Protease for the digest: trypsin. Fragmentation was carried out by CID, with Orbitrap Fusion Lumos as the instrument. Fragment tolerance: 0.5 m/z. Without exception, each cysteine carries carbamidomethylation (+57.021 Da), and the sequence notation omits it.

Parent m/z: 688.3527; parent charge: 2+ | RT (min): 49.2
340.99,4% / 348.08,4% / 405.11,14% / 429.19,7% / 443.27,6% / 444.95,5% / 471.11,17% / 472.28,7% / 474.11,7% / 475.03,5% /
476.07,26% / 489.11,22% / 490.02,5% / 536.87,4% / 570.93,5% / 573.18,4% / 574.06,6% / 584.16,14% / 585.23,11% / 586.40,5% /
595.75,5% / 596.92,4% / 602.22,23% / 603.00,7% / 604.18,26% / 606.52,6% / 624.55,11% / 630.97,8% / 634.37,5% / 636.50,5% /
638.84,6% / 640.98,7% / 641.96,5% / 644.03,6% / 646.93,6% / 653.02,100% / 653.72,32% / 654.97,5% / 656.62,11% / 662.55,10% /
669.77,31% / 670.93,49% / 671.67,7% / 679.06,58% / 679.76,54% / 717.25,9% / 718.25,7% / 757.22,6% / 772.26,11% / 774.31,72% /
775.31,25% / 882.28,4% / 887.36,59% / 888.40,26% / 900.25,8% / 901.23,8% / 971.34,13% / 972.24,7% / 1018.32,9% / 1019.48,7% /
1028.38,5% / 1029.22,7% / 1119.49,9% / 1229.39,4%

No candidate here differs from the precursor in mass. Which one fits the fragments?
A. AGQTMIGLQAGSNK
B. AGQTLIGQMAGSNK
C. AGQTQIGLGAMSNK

AGQTMIGLQAGSNK, choice A. Matches among the b and y ions: 18 for A, 14 for B and 8 for C.

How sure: very strong, 99%
Peak annotations:
* 653.02 = y13^2
* 774.31 = y8
* 887.36 = y9
* 679.06 = prec-18^2
* 888.40 = y9 iso1
* 604.18 = y6
* 476.07 = y5
* 775.31 = y8 iso1
* 602.22 = b6
* 489.11 = b5
* 471.11 = b5-18
* 405.11 = y4
* 584.16 = b6-18
* 971.34 = b10
* 624.55 = y12^2
* 772.26 = b8
* 717.25 = y7
* 1119.49 = y11
* 1018.32 = y10
* 900.25 = b9
* 972.24 = b10 iso1
* 1019.48 = y10 iso1
* 472.28 = b5-18 iso1
* 757.22 = y8-17
* 1028.38 = b11
* 490.02 = b5 iso1
* 340.99 = b4-17
* 882.28 = b9-18
* 1229.39 = b13
* 348.08 = y3